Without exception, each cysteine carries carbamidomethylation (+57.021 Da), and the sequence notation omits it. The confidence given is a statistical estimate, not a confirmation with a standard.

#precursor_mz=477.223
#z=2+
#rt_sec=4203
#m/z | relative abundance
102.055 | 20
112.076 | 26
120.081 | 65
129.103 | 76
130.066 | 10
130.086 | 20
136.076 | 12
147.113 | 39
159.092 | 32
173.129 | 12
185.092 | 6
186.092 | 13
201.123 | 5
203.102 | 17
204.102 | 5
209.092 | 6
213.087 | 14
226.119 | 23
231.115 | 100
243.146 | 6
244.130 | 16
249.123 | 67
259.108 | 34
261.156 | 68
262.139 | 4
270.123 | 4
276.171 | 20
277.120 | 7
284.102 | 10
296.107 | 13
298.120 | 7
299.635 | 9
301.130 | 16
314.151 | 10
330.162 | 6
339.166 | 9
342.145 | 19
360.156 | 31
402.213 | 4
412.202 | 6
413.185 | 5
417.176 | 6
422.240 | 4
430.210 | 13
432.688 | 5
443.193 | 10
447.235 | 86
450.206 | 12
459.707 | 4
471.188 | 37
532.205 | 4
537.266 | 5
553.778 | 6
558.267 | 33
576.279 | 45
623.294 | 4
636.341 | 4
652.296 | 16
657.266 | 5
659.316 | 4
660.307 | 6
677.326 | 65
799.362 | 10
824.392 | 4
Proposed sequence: EFTEWNK (confident)
Modified residues: none
Molecular formula: C44H60N10O14
Share of listed intensity explained: 61%
Protein match: Phospholipid-transporting ATPase IC (ATP8B1, O43520)
Species: Homo sapiens
Measured neutral mass: 952.431 Da
Annotated peaks: y1 147.113 | y2 261.156 | y3 447.235 | y4 576.279 | y5 677.326 | y5^2 339.166 | y6 824.392 | b2 277.120 | y1-18 129.103 | y1-17 130.086 | y2-18 243.146 | y2-17 244.130 | y3-17 430.210 | y4-18 558.267 | y5-18 659.316 | y5-18^2 330.162 | b2-18 259.108 | b3-18 360.156 | a1 102.055 | a2 249.123 | int WN 301.130 | int TEW 417.176 | Imm-F 120.081 | Imm-W 159.092

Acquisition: Sample: Homo sapiens. Sample details: material: colorectal tissue, microdissected cells (FFPE); clinical group: adenoma. The proteins were cleaved with trypsin. For these spectra the fragmentation method was HCD.